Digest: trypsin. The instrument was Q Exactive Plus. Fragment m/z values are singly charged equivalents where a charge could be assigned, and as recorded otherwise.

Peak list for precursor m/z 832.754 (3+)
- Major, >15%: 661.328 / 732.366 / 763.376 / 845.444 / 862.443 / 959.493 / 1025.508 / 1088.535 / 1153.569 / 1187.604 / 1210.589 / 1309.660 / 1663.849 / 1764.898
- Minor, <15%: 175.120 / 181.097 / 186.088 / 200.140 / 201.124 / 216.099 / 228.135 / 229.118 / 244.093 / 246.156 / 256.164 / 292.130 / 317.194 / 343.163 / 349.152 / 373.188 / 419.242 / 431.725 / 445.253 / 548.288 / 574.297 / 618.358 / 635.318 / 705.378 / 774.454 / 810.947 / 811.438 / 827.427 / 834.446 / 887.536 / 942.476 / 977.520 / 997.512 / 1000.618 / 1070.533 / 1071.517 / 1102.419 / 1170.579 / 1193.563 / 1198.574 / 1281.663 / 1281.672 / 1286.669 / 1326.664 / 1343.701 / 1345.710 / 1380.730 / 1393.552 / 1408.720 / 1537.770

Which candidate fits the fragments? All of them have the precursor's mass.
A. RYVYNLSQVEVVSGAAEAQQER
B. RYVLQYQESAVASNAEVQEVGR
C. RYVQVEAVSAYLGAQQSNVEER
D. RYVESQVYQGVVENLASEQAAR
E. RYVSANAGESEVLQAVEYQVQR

D.

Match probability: 0.99
Annotation:
m/z 175.120: y1
m/z 186.088: internal QG
m/z 200.140: internal QV-CO
m/z 201.124: internal VE-CO
m/z 216.099: internal SQ
m/z 228.135: internal QV
m/z 229.118: internal VE
m/z 244.093: internal EN
m/z 246.156: y2
m/z 292.130: internal YQ
m/z 317.194: y3
m/z 343.163: internal VEN
m/z 349.152: internal YQG
m/z 373.188: b6-H2O^2
m/z 419.242: b3
m/z 431.725: b7^2
m/z 445.253: y4
m/z 548.288: b4
m/z 574.297: y5
m/z 635.318: b5
m/z 661.328: y6
m/z 732.366: y7
m/z 763.376: b6
m/z 834.446: a7
m/z 845.444: y8
m/z 862.443: b7
m/z 959.493: y9
m/z 997.512: a8
m/z 1025.508: b8
m/z 1070.533: y10-H2O
m/z 1071.517: y10-NH3
m/z 1088.535: y10
m/z 1153.569: b9
m/z 1170.579: y21^2
m/z 1187.604: y11
m/z 1193.563: b10-NH3
m/z 1210.589: b10
m/z 1281.663: a11
m/z 1286.669: y12
m/z 1309.660: b11
m/z 1326.664: y13-NH3
m/z 1343.701: y13
m/z 1380.730: a12
m/z 1408.720: b12
m/z 1537.770: b13
m/z 1764.898: b15